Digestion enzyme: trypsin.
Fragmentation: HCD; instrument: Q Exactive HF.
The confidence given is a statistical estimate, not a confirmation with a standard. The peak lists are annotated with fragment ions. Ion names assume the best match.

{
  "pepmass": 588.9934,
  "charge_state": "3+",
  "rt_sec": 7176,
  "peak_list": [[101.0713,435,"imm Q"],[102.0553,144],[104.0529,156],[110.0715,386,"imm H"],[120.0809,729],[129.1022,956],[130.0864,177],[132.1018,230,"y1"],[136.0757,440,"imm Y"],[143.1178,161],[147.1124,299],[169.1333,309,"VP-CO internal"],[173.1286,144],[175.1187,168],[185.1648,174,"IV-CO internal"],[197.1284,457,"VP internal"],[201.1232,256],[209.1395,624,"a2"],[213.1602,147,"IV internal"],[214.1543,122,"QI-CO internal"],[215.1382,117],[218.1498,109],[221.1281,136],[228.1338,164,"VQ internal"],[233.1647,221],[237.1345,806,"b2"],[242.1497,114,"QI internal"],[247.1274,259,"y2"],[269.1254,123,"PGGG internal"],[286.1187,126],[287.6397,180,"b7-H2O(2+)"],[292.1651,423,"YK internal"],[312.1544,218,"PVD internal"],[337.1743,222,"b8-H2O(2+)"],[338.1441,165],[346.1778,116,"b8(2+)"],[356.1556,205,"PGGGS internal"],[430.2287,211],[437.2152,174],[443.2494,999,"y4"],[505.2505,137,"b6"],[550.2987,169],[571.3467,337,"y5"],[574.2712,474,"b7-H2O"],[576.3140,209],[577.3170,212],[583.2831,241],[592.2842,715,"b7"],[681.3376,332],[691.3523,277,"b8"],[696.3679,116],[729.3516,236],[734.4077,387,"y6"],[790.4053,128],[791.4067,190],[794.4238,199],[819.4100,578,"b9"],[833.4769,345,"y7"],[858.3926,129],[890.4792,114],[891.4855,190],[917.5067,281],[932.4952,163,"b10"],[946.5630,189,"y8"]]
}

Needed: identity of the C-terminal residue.
Leucine or isoleucine, written L/I.

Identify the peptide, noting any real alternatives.
HVPGGGSVQIVYKPVDL
Match confidence: 99%